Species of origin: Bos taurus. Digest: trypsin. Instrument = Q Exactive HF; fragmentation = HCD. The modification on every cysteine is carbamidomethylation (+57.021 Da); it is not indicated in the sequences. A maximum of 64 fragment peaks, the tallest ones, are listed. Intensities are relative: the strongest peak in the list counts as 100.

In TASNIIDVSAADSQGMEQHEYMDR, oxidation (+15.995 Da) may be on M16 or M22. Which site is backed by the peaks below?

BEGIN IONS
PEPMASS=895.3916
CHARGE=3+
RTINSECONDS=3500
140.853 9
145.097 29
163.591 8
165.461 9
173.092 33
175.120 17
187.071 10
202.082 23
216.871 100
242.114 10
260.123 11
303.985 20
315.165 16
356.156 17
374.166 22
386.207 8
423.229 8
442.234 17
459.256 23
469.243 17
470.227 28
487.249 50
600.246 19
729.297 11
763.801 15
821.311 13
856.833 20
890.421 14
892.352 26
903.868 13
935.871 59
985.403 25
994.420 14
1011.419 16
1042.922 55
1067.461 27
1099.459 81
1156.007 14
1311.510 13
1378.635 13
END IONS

The site turns out to be M22: TASNIIDVSAADSQGMEQHEYM[+15.9949]DR. There is a fit between y4+ at 600.246, y5+ at 729.297 and y7+ at 994.420 and M22, and none between y4+ at 600.246, y5+ at 729.297 and y7+ at 994.420 and M16.

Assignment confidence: 99%
Peak annotations:
mz,ion
145.097,a2+
173.092,b2+
175.120,y1+
187.071,internal-AD
202.082,internal-SN
242.114,b3-H2O+
260.123,b3+
315.165,internal-SNI
356.156,b4-H2O+
374.166,b4+
459.256,a5+
469.243,b5-H2O+
470.227,b5-NH3+
487.249,b5+
600.246,y4+
729.297,y5+
763.801,y12++
821.311,y13++
856.833,y14++
892.352,y15++
903.868,y16-CH4SO++
935.871,y16++
985.403,y17++
994.420,y7+
1042.922,y18++
1067.461,y19-CH4SO++
1099.459,y19++
1156.007,y20++
1311.510,y10+